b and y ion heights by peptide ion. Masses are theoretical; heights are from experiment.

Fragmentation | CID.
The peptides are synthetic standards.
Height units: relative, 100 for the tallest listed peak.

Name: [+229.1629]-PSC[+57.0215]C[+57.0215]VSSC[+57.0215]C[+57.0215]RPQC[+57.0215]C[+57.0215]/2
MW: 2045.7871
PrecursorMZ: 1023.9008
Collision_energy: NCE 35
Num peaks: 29
327.223 7 b1+
339.079 30 y2+
414.255 19 b2+
564.190 41 y4+
574.286 26 b3+
657.246 19 y10++
720.292 22 y5+
734.316 44 b4+
737.262 15 y11++
742.309 37 b10++
817.277 22 y12++
833.385 48 b5+
854.865 48 b12++
860.793 37 y13++
880.322 59 y6+
920.417 100 b6+
934.880 85 b13++
1007.449 70 b7+
1040.353 22 y7+
1127.385 44 y8+
1167.479 41 b8+
1214.417 96 y9+
1313.485 22 y10+
1327.510 15 b9+
1473.516 26 y11+
1483.611 33 b10+
1633.547 15 y12+
1708.723 15 b12+
1720.579 15 y13+

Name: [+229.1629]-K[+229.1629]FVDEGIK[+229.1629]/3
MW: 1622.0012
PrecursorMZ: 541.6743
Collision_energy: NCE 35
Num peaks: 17
294.218 5 b1++
367.752 12 b2++
376.276 14 y1+
417.286 14 b3++
474.800 100 b4++
489.360 4 y2+
546.381 6 y3+
567.832 12 b6++
587.428 2 b1+
624.374 8 b7++
675.424 32 y4+
734.497 64 b2+
790.451 14 y5+
889.519 3 y6+
948.592 3 b4+
1036.588 3 y7+
1247.740 1 b7+

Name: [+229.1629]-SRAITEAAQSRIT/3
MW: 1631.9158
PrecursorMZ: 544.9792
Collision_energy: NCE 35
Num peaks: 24
237.155 14 b2++
272.674 5 b3++
329.216 5 b4++
338.193 5 y6++
379.740 9 b5++
389.251 9 y3+
444.261 95 b6++
476.283 59 y4+
479.780 55 b7++
515.298 64 b8++
579.327 100 b9++
580.817 9 y11++
604.341 32 y5+
622.843 18 b10++
657.424 5 b4+
675.378 45 y6+
700.894 5 b11++
746.416 64 y7+
757.436 5 b12++
758.472 5 b5+
875.458 14 y8+
958.552 5 b7+
976.506 9 y9+
1029.589 9 b8+

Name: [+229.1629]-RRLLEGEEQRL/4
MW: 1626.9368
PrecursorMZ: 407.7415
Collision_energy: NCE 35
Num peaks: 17
219.157 2 b3+++
256.852 7 b4+++
271.690 2 b2++
288.203 7 y2+
299.866 43 b5+++
318.873 24 b6+++
361.887 100 b7+++
384.774 2 b4++
416.262 33 y3+
447.588 12 b9+++
449.295 7 b5++
477.806 10 b6++
499.621 10 b10+++
542.372 24 b2+
545.304 21 y4+
606.849 5 b8++
731.368 5 y6+

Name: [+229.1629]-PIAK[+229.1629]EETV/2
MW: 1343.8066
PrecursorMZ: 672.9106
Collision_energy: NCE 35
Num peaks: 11
434.805 12 b4++
440.307 11 b2+
499.326 35 b5++
511.344 7 b3+
563.847 100 b6++
614.371 55 b7++
834.477 9 y5+
868.602 1 b4+
905.514 17 y6+
997.645 1 b5+
1018.598 4 y7+